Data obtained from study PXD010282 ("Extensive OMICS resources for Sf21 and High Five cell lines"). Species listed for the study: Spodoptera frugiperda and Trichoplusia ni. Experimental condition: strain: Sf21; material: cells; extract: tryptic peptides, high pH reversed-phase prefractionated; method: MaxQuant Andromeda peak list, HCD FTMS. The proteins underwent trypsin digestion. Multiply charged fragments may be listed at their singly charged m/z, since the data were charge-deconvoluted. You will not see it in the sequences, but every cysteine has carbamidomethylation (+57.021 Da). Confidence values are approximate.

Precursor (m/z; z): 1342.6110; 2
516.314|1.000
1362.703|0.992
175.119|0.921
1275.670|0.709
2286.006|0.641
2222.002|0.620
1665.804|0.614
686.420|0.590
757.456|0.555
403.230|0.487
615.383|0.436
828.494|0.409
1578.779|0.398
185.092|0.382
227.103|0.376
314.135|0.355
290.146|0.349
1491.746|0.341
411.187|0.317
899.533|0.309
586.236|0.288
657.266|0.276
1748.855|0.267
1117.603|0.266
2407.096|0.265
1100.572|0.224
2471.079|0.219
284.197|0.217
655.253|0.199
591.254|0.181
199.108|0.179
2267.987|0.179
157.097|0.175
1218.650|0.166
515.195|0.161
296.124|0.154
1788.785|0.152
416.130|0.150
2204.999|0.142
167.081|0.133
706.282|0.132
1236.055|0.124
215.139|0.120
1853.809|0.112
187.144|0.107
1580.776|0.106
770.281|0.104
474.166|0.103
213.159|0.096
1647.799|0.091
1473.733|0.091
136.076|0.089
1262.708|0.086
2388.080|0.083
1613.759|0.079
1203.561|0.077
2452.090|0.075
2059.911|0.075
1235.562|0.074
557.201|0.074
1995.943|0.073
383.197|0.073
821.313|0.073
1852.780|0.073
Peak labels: y1 +R 175.119 | y2 +D 290.146 | y3 +L 403.230 | y4 +L 516.314 | y5 +V 615.383 | y6 +A 686.420 | y7 +A 757.456 | y8 +A 828.494 | y9 +A 899.533 | y10 +W(diox) 1117.603 | y11 +T 1218.650 | y12 +G 1275.670 | y13 +S 1362.703 | y14 +E 1491.746 | y15 +S 1578.779 | y16 +S 1665.804 | y19 +SCM(ox) 2059.911 | y21 +PE 2286.006 | b2 +LT 215.139 | y10-NH3 1100.572 | y14-H2O 1473.733 | y16-H2O 1647.799 | y17-CH4SO 1748.855 | y21-CH4SO 2222.002 | y21-H2O 2267.987 | y23-H2O 2452.090 | a2 187.144 | a3 284.197 | internal PS-CO 157.097 | internal PS-H2O 167.081 | internal PS 185.092 | internal TP 199.108 | internal VL 213.159 | internal PE 227.103 | internal SPE-H2O 296.124 | internal SPE 314.135 | internal PSPE 411.187 | internal PESC 474.166
Candidate sequences:
- LTPSPESCM(ox)SSESGTW(diox)AAAAVLLDR	0.90
Modified residues: oxidation on M9 and dioxidation on W16; Chemical formula: C111H178N30O43S2; Calculated monoisotopic mass: 2683.2105 Da; Precursor mass error: -1.2 ppm; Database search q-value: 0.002; Protein match: SFRICE_014856 (SFRICE_014856, A0A2H1WEZ3); Location: 336-360; Taxon: Spodoptera frugiperda; Observed mass: 2683.207 Da; Order not fixed by the main ion series: L1-T2, P3-S4, P5-E6, S7-M9